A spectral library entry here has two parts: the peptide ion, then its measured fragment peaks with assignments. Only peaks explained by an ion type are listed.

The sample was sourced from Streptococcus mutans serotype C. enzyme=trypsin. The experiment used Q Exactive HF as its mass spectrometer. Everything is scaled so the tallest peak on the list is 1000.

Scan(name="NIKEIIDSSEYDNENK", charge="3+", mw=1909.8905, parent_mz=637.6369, Mz=[136.076, 147.113, 200.139, 230.076, 261.156, 504.241, 598.355, 619.267, 782.332], relInt=[1000, 304, 775, 178, 283, 288, 296, 271, 905], label=["immonium Y", "y1", "a2", "internal DN", "y2", "y4", "b5", "y5", "y6"])
Estimated probability: 99%

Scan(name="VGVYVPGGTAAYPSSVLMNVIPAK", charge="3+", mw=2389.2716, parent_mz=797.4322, Mz=[169.097, 185.092, 187.106, 211.144, 212.103, 214.117, 218.149, 235.143, 246.090, 256.164, 263.139, 310.210, 313.148, 315.202, 320.159, 345.159, 359.174, 371.193, 384.187, 391.232, 419.228, 428.286, 455.224, 458.243, 484.278, 490.301, 518.296, 571.322, 615.316, 641.397, 772.439, 885.521, 972.510, 1071.614, 1135.572, 1158.655, 1255.705], relInt=[97, 60, 39, 78, 47, 36, 115, 105, 50, 196, 93, 93, 89, 1000, 190, 74, 56, 47, 83, 146, 320, 152, 200, 98, 50, 114, 180, 29, 59, 82, 174, 144, 140, 54, 151, 89, 267], label=["internal PA", "internal PS", "internal SV", "internal IP", "internal PGG", "internal NV", "y2", "internal VY-CO", "internal MN", "b3", "internal VY", "internal VIP", "internal PGGT", "y3", "internal GVY", "internal MNV", "internal LMN", "internal PSSV", "internal PGGTA", "a4", "b4", "y4", "internal PGGTAA", "internal VLMN", "internal PSSVL", "a5", "b5", "y11-NH3^2", "internal PSSVLM", "y6", "y7", "y8", "b11", "y10", "b12", "y11", "y12"])
Estimated probability: 99%